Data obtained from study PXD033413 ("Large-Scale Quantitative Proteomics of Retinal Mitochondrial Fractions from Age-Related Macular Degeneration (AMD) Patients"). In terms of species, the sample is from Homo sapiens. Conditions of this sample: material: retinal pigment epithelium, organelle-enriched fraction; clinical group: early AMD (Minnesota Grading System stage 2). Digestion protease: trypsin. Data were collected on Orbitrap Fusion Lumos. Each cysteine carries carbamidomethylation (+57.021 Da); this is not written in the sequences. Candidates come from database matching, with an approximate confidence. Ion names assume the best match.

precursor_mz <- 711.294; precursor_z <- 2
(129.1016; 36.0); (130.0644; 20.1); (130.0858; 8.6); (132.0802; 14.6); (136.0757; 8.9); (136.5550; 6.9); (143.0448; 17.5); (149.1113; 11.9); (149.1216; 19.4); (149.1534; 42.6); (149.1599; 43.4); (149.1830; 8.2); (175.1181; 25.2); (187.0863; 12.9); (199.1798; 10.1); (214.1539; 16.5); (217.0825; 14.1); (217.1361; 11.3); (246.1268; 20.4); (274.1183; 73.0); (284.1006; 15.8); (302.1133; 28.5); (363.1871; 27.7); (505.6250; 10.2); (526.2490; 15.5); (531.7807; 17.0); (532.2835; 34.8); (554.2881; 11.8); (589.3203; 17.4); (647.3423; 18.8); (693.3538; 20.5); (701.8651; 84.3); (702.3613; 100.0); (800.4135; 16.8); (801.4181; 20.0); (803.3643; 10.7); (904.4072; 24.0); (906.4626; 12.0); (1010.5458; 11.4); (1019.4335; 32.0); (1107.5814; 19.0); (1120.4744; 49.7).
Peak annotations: y3 363.1871 | y4 526.2490 | y6 803.3643 | y7 904.4072 | y8 1019.4335 | y9 1120.4744 | b2 302.1133 | y1-H2O 129.1016 | y1-NH3 130.0858 | b2-H2O 284.1006 | a2 274.1183 | immonium Y 136.0757
Peptide matches:
- DWTDTNYYSEK 99%
PTMs: none; Formula: C63H84N14O24; Theoretical neutral mass: 1420.5783 Da; Share of listed intensity explained: 32%; Backbone bonds with an ion: 6 of 10; Taxon: Homo sapiens; Residues the ladder does not order: D1-W2, N6-Y7, S9-K11